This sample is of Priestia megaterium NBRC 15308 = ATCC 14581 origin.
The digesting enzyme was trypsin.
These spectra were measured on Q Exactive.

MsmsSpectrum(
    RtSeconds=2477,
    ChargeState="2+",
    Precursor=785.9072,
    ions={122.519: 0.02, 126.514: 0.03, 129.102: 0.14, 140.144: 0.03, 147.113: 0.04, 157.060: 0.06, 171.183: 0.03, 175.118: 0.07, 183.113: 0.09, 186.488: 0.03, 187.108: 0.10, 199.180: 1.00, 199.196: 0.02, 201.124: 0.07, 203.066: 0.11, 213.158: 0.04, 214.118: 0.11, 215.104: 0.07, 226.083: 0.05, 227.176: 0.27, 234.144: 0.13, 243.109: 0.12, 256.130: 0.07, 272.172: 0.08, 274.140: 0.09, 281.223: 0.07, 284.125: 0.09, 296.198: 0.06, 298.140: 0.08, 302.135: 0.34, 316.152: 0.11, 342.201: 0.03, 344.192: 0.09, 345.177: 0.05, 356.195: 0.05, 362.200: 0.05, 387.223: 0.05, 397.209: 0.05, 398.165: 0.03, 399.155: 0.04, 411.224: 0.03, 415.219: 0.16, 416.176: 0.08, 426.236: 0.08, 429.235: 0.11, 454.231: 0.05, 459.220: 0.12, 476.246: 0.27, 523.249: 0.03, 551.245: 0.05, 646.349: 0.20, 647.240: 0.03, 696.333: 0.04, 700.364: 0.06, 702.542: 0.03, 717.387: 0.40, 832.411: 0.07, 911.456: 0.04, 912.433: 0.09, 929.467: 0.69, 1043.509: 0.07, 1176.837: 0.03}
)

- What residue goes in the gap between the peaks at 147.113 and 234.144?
  The difference is 87.031, which corresponds to serine (S), residue mass 87.032.

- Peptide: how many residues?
  Number of residues: 15.

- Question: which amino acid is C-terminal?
  It is lysine (K).

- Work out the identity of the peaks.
  a2 199.180
y9 929.467
y7 717.387
internal SDV 302.135
b2 227.176
y4 476.246
y6 646.349
internal ISDV 415.219
y1-H2O 129.102
y2 234.144
internal NQ 243.109
y4-NH3 459.220
internal ISD 316.152
internal VN 214.118
b4 429.235
internal SD 203.066
internal DV-CO 187.108
internal PDA 284.125
internal IS-H2O 183.113
y9-NH3 912.433
y3-H2O 344.192
internal ISD-H2O 298.140
internal SDVN 416.176
y8 832.411
y10 1043.509
internal DV 215.104
internal IS 201.124
b3-H2O 296.198
y7-NH3 700.364
internal PDAGI 454.231
y3-NH3 345.177
y3 362.200
y1 147.113
y9-H2O 911.456
internal NPDA 398.165
b4-H2O 411.224

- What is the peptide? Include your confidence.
  LISDVNPDAGINQSK
Estimated probability: 0.99
Could also be: nothing close

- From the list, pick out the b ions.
  b2 and b4.

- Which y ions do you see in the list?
  y1, y2, y3, y4, y6, y7, y8, y9 and y10.

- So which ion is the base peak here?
  Peak m/z 199.180 -> a2: the first 2 residues (LI), charge 1+, minus CO.